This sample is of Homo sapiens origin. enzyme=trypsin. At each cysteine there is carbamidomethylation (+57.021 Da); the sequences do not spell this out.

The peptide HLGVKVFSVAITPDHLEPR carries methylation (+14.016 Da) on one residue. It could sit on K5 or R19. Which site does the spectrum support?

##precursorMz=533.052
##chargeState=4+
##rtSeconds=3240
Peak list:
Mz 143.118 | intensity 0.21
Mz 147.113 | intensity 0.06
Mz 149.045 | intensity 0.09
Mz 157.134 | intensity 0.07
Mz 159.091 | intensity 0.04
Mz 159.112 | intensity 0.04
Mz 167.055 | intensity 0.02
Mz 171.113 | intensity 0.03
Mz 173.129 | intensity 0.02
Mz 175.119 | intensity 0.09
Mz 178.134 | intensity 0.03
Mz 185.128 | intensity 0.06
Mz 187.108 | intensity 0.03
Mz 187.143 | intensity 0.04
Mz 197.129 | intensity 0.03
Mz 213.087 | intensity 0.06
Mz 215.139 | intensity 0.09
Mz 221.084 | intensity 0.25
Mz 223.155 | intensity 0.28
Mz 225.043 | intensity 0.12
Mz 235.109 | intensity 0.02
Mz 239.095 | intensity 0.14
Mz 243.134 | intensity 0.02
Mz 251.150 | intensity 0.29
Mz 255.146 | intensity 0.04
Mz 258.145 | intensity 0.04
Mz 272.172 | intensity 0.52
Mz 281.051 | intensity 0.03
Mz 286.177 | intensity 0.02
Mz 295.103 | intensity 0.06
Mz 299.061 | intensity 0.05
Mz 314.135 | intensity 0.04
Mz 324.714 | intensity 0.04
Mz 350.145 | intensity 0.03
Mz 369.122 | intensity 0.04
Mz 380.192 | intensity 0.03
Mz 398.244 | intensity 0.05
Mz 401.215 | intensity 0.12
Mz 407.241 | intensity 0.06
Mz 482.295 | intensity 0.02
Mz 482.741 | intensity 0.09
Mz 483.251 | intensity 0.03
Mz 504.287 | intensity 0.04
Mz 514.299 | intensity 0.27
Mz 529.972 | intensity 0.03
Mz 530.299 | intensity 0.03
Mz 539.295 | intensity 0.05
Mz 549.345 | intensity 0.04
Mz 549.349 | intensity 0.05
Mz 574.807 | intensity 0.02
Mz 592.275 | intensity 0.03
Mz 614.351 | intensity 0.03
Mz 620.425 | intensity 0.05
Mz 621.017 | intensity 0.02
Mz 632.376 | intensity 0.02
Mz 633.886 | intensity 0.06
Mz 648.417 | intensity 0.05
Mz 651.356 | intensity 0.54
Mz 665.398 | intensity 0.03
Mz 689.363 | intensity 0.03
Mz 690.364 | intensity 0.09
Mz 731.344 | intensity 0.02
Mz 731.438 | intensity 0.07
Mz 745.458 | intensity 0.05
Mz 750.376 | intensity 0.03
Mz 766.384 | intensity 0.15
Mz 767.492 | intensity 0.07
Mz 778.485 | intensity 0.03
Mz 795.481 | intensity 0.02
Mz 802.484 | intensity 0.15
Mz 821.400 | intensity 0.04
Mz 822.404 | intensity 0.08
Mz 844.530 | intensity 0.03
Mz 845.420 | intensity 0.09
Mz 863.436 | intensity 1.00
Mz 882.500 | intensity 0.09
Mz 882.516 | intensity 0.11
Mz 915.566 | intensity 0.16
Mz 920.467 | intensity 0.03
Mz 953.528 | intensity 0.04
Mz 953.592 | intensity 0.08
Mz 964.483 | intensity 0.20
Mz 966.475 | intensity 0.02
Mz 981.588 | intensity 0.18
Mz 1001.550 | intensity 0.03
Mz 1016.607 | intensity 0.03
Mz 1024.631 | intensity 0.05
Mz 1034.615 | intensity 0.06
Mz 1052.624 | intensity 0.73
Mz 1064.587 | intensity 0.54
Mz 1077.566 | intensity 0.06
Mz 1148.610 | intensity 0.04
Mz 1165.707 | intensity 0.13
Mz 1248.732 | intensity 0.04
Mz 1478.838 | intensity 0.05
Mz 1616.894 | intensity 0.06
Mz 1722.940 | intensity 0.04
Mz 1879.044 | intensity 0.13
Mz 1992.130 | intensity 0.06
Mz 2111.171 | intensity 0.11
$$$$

The evidence from y5 at 651.356, y7 at 863.436 and b10 at 1052.624 fits K5 and not R19. It sits on K5: HLGVK(me)VFSVAITPDHLEPR.

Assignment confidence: probable, 90%
Peaks accounted for: internal LG-CO (143.118), internal AI-CO (157.134), internal SV-CO (159.112), internal LG (171.113), y1 (175.119), internal AI (185.128), internal SV (187.108), internal IT-CO (187.143), internal IT-H2O (197.129), internal PD (213.087), internal IT (215.139), a2 (223.155), internal FS (235.109), internal LE (243.134), b2 (251.150), y2-NH3 (255.146), internal SVA (258.145), y2 (272.172), internal AIT (286.177), internal TPD (314.135), b6++ (324.714), internal PDH (350.145), internal HLE (380.192), b7++ (398.244), y3 (401.215), b4 (407.241), b9-H2O++ (482.295), y8++ (482.741), y4 (514.299), b5 (549.349), y10++ (574.807), internal PDHLE (592.275), a6 (620.425), b12++ (633.886), b6 (648.417), y5 (651.356), y6 (766.384), a7 (767.492), b7 (795.481), y7-H2O (845.420), y7 (863.436), b8 (882.516), a9 (953.592), y8 (964.483), b9 (981.588), a10 (1024.631), b10-H2O (1034.615), b10 (1052.624), y9 (1077.566), y10 (1148.610), b11 (1165.707), b12-H2O (1248.732), b14 (1478.838), y15 (1722.940), y17 (1879.044), y18 (1992.130)